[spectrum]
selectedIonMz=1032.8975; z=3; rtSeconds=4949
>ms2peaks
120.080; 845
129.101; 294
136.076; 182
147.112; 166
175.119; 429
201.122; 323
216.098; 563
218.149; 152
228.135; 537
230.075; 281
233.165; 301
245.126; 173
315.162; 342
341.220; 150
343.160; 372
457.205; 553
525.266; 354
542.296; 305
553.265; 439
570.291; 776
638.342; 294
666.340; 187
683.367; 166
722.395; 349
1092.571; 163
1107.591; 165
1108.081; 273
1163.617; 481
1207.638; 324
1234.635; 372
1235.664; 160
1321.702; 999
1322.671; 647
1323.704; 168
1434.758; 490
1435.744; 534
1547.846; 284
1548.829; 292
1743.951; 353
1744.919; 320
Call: LNDNLLSIVGAENPVLISAAEQIFSAGGKR
Match confidence: almost certain, 99%
Lower-ranked matches: nothing close
Modified residues: none
Elemental formula: C136H226N38O44
Precursor error: +3.0 ppm
Backbone bonds with an ion: 15 of 29
Observed mass: 3095.671 Da
Peak identities: 120.080 imm F, 175.119 y1, 201.122 LS internal, 216.098 SAG internal, 228.135 b2, 230.075 ND internal, 315.162 a3, 343.160 b3, 457.205 b4, 553.265 b5-NH3, 570.291 b5, 666.340 b6-NH3, 683.367 b6, 722.395 y7, 1092.571 y10, 1107.591 y22++, 1163.617 y11, 1207.638 y24++, 1234.635 y12, 1321.702 y13, 1434.758 y14, 1547.846 y15, 1548.829 precursor++, 1743.951 y17

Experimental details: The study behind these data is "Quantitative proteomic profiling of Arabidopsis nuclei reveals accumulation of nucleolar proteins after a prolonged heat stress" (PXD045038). Organism(s): Arabidopsis thaliana. Sample details: strain: Col-0; material: seedling nuclei; time: 15-day-old seedlings; medium: MS medium with 1% sucrose; extract: nuclear protein extract. Proteins were subjected to digestion with trypsin. The data come from Q Exactive Plus.